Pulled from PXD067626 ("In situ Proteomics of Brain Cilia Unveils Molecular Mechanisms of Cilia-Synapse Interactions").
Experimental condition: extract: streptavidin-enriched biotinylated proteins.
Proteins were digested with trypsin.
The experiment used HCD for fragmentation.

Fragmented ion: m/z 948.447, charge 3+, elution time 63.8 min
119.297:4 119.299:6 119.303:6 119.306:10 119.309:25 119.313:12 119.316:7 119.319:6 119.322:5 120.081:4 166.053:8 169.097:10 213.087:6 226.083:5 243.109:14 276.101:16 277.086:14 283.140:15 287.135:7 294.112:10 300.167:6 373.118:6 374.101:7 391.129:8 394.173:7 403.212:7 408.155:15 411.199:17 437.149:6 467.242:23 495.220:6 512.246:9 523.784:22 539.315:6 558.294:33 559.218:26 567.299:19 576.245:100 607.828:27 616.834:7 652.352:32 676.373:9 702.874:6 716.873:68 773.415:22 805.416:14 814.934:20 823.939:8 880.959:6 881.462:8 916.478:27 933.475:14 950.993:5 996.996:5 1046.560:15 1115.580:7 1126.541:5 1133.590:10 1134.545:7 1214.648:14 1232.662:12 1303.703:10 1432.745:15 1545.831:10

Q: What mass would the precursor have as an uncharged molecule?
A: The expression (m/z − 1.00728) × 3 evaluates to 2842.319 Da.

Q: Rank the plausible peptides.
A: (tmtpro)-AYHEQLSVAEITNAC(cam)FEPANQM(ox), probability 0.99

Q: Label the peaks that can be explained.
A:
mz,ion
120.081,F immonium
166.053,y1
169.097,int PA
243.109,int NQ
276.101,y2-H2O
277.086,y2-NH3
283.140,int PAN
287.135,int TNA
294.112,y2
391.129,y3-NH3
403.212,b4^2+
408.155,y3
411.199,int PANQ
437.149,int C(cam)FE
467.242,b5^2+
512.246,y5-CH4SO
523.784,b6^2+
539.315,b2
558.294,b7-H2O^2+
559.218,y5-NH3
567.299,b7^2+
576.245,y5
607.828,b8-H2O^2+
616.834,b8^2+
652.352,b9^2+
676.373,b3
716.873,b10^2+
773.415,b11^2+
805.416,b4
814.934,b12-H2O^2+
823.939,b12^2+
880.959,b13^2+
881.462,b13^2+ isotope
916.478,b14^2+
933.475,b5
1046.560,b6
1115.580,b7-H2O
1133.590,b7
1134.545,b17^2+
1214.648,b8-H2O
1232.662,b8
1303.703,b9
1432.745,b10
1545.831,b11

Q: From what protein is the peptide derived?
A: Tubulin alpha-1A chain (Tuba1a, P68369), residues 281 to 302; it is shared, with other genes numbering 4.

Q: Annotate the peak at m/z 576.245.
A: The peak at m/z 576.245 comes from y5, that is, the last 5 residues (PANQM), charge 1+.